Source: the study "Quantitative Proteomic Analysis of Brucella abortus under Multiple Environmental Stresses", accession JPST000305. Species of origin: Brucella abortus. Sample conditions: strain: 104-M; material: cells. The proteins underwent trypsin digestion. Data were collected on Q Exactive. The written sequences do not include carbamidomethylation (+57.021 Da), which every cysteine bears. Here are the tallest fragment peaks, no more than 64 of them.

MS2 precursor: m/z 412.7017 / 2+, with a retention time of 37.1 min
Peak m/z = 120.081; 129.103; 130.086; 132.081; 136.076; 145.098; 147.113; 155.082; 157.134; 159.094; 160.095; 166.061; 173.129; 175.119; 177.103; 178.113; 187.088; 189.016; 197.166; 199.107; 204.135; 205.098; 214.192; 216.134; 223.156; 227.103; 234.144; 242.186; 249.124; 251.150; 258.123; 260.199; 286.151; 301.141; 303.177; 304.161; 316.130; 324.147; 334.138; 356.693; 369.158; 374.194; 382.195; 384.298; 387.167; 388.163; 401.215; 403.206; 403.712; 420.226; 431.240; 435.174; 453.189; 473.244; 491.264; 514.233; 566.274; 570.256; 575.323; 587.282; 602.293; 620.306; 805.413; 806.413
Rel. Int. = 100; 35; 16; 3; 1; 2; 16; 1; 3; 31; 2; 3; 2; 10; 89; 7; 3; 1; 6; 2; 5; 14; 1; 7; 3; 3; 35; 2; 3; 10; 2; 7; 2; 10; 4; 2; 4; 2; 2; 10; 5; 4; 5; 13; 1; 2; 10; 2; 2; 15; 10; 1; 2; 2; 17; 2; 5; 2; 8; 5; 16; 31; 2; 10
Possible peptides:
1. GFEAWSK - confident, 99%
Modifications: none
Calculated monoisotopic mass: 823.3865 Da
Share of listed intensity explained: 69%
Backbone bonds with an ion: 5 of 6
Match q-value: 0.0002
Source protein: Aldehyde dehydrogenase family protein (BruAb2_1016, F8WJS8)
Position in protein: 57-63
Species: Brucella abortus
Neutral mass: 823.389 Da
Order not shown by the fragments: G1-F2
Matched peaks: [(120.081, "immonium F"), (129.103, "y1-H2O"), (130.086, "y1-NH3"), (147.113, "y1"), (159.094, "immonium W"), (177.103, "a2"), (187.088, "b2-H2O"), (205.098, "b2"), (216.134, "y2-H2O"), (234.144, "y2"), (258.123, "int. AW"), (316.130, "b3-H2O"), (334.138, "b3"), (387.167, "b4-H2O"), (420.226, "y3"), (491.264, "y4"), (602.293, "y5-H2O"), (620.306, "y5")]